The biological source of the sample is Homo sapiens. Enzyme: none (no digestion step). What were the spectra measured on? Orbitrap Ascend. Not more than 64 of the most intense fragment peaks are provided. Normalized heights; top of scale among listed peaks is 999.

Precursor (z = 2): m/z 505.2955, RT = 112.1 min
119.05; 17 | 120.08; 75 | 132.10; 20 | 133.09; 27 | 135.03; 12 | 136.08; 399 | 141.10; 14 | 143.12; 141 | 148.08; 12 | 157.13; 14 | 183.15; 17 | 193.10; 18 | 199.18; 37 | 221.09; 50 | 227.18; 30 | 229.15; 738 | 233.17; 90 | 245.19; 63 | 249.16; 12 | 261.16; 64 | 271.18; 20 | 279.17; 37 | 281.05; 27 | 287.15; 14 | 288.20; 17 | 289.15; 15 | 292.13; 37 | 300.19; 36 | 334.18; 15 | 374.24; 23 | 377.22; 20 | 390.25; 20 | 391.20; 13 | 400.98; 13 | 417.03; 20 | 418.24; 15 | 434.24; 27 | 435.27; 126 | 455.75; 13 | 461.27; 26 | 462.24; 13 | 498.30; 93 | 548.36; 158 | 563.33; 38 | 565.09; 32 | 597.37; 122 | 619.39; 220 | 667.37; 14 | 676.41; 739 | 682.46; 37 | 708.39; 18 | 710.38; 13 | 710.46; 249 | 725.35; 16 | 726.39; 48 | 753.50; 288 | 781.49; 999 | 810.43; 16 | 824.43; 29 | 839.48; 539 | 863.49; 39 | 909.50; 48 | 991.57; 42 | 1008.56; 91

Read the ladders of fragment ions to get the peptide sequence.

Charge 2+ and m/z 505.2955 put the neutral mass of the precursor at 1008.576 Da.

y series, C-terminal end first, starting from the mass of water plus a proton (19.018):
y1 132.10: +113.08 = L/I
y2 288.20: +156.10 = R
y3 435.27: +147.07 = F
y4 548.36: +113.09 = L/I
y5 619.39: +71.03 = A
y6 676.41: +57.02 = G
y7 839.48: +163.07 = Y
From the last y ion to the whole peptide (MH+): 170.10 = a gap that may be A + V, or G + L/I (this step gives no order)

b-ion ladder, read starting at the N-terminus, from a single proton (1.007):
b? 334.18: +333.17 = a gap that this step does not resolve
b? 391.20: +57.02 = G
b? 462.24: +71.04 = A

What the steps support is [gap 170.10]YGALFRL; they leave the rest open. Mass does not tell L from I, so L stands for either.

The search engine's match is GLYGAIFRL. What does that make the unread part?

GL accounts for the 170.10 gap (calc. 170.106).
The whole peptide comes to 1008.576 Da, against 1008.576 measured.

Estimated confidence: secure
Matched peaks:
120.08 → Imm-F
132.10 → y1
136.08 → Imm-Y
143.12 → a2
271.18 → y2-NH3
288.20 → y2
292.13 → int YGA
334.18 → b3
391.20 → b4
418.24 → y3-NH3
434.24 → a5
435.27 → y3
462.24 → b5
548.36 → y4
619.39 → y5
676.41 → y6
839.48 → y7